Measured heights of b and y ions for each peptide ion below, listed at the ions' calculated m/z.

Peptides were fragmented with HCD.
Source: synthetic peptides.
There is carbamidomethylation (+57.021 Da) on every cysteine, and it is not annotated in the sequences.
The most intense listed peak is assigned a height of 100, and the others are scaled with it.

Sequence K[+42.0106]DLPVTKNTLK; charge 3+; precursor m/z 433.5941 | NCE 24
147.1128(30%) y1+
248.6419(3%) b4++
260.1969(3%) y2+
286.1397(29%) b2+
298.1761(3%) b5++
302.1949(7%) y5++
352.7187(18%) y6++
361.2445(2%) y3+
399.2238(45%) b3+
402.2529(2%) y7++
450.7793(100%) y8++
469.7689(5%) b8++
475.2875(24%) y4+
496.2766(18%) b4+
507.3213(66%) y9++
520.2928(22%) b9++
564.8348(65%) y10++
576.8348(2%) b10++
595.3450(18%) b5+
603.3824(21%) y5+
696.3926(5%) b6+
704.4301(45%) y6+
803.4985(8%) y7+
900.5513(16%) y8+
1039.5782(6%) b9+

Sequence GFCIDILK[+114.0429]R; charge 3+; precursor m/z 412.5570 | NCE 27
175.1190(19%) y1+
205.0972(19%) b2+
265.6741(4%) y3++
322.2161(4%) y4++
365.1278(18%) b3+
379.7296(2%) y5++
417.2568(53%) y2+
436.2716(4%) y6++
478.2119(2%) b4+
516.2869(12%) y7++
530.3409(61%) y3+
593.2388(10%) b5+
643.4250(29%) y4+
706.3229(3%) b6+
758.4519(100%) y5+
871.5359(7%) y6+

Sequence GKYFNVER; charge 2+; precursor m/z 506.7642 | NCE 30
175.1190(71%) y1+
186.1237(24%) b2+
304.1616(13%) y2+
349.1870(17%) b3+
403.2299(14%) y3+
496.2554(10%) b4+
517.2729(60%) y4+
610.2984(5%) b5+
664.3413(100%) y5+
709.3668(10%) b6+
827.4046(94%) y6+
838.4094(22%) b7+

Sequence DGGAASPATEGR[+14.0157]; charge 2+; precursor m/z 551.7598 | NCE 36
173.0557(13%) b2+
189.1346(5%) y1+
230.0771(58%) b3+
246.1561(12%) y2+
301.1143(26%) b4+
322.6718(11%) y6++
366.1878(2%) y7++
372.1514(7%) b5+
375.1987(1%) y3+
459.1834(2%) b6+
476.2463(7%) y4+
547.2834(11%) y5+
644.3362(100%) y6+
731.3682(58%) y7+
802.4053(46%) y8+
873.4424(5%) y9+
930.4639(1%) y10+

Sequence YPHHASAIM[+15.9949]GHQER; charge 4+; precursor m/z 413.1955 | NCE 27
175.1190(15%) y1+
261.1234(11%) b2+
268.1242(6%) b4++
285.1432(12%) y4++
303.6428(4%) b5++
304.1616(6%) y2+
313.6539(9%) y5++
347.1588(3%) b6++
382.6774(2%) b7++
387.1716(22%) y6++
398.1823(6%) b3+
418.1999(27%) y11+++
432.2201(26%) y3+
443.7136(20%) y7++
463.8862(74%) y12+++
479.2322(17%) y8++
496.2371(100%) y13+++
522.7482(25%) y9++
535.2412(9%) b4+
558.2667(30%) y10++
569.2791(10%) y4+
626.3005(38%) y5+
626.7962(72%) y11++
695.3257(3%) y12++
764.3475(1%) b7+
773.3359(16%) y6+
886.4200(3%) y7+
957.4571(2%) y8+
1044.4891(7%) y9+
1115.5262(2%) y10+

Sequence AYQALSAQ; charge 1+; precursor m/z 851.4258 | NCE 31
147.0764(16%) y1+
218.1135(16%) y2+
235.1077(19%) b2+
305.1456(8%) y3+
363.1663(100%) b3+
418.2296(10%) y4+
434.2034(88%) b4+
489.2667(6%) y5+
547.2875(16%) b5+
634.3195(6%) b6+